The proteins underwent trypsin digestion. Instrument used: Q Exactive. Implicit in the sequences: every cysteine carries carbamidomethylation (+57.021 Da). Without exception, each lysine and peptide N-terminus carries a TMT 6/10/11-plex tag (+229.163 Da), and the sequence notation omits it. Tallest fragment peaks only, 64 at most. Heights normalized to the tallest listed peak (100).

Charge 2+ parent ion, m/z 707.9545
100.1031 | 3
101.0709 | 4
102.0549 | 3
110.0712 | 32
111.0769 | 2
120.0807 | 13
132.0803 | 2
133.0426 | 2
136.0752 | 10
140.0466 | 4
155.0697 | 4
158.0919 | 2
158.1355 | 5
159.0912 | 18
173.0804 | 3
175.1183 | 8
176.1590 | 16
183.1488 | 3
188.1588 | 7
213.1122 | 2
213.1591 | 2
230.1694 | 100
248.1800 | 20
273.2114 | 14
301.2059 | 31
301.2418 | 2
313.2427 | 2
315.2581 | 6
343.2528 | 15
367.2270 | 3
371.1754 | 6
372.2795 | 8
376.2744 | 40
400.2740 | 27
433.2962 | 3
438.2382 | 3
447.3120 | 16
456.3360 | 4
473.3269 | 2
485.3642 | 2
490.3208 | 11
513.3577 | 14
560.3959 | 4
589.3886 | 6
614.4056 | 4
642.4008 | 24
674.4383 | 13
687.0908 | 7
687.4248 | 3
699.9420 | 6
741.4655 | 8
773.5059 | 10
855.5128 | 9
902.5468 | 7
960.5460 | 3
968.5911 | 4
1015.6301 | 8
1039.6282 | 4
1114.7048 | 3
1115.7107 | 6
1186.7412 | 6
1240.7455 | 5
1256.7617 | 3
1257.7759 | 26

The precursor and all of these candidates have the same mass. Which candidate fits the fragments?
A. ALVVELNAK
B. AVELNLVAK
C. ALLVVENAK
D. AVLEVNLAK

Choose D, AVLEVNLAK. Matched fragment ions of the b and y series: 10 for A, 10 for B, 6 for C and 16 for D.

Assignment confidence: firm
Fragment annotation: 376.2744 y1 | 447.3120 y2 | 560.3959 y3 | 674.4383 y4 | 773.5059 y5 | 902.5468 y6 | 1015.6301 y7 | 1114.7048 y8 | 301.2059 b1 | 400.2740 b2 | 513.3577 b3 | 642.4008 b4 | 741.4655 b5 | 855.5128 b6 | 968.5911 b7 | 1039.6282 b8 | 273.2114 a1 | 372.2795 a2 | 485.3642 a3 | 614.4056 a4 | 102.0549 imm(E) | 230.1694 tag ion